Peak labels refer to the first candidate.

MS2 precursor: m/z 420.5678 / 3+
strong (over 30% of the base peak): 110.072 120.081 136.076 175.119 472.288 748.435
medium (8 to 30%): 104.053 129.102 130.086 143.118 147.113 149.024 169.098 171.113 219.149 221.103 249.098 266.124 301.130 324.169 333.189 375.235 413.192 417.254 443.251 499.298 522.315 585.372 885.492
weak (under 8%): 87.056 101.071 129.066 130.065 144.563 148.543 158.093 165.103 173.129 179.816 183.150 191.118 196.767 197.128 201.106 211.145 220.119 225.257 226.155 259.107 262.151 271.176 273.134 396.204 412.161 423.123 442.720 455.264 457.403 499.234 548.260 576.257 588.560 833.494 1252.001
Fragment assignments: 175.119 (y1 +R), 375.235 (y3 +SI), 472.288 (y4 +P), 585.372 (y5 +L), 748.435 (y6 +Y), 885.492 (y7 +H), 443.251 (y7++), 158.093 (y1-NH3), 271.176 (y2-NH3), 455.264 (y4-NH3), 219.149 (a2), 183.150 (int. LP-CO), 211.145 (int. LP), 266.124 (int. QH), 273.134 (int. HY-CO), 301.130 (int. HY), 413.192 (int. FQH), 576.257 (int. FQHY), 101.071 (Q immonium), 110.072 (H immonium), 120.081 (F immonium), 136.076 (Y immonium)
Sequence: VFQHYLPSIR
Match probability: 99%
Modified residues: none | Elemental formula: C60H90N16O14 | From protein: Guanine nucleotide binding protein (G protein), alpha 13b (gna13b, A0A8C4F886) | Location: 142-151 | Protein's organism: Dicentrarchus labrax | Observed mass: 1258.682 Da | Residues the ladder does not order: V1-Q3, S8-I9

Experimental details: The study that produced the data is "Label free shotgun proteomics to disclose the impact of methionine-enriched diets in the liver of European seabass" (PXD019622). Biological source: Dicentrarchus labrax. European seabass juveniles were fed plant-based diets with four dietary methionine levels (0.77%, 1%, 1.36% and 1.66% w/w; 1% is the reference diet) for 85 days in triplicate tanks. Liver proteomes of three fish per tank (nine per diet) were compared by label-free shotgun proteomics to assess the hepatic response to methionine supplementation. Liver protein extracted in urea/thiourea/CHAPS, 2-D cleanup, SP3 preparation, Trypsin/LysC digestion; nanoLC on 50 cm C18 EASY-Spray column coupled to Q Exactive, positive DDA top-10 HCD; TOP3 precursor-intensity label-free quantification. Experimental condition: material: liver; time: 85 days of feeding. Protease for the digest: trypsin. Spectrometer: Q Exactive.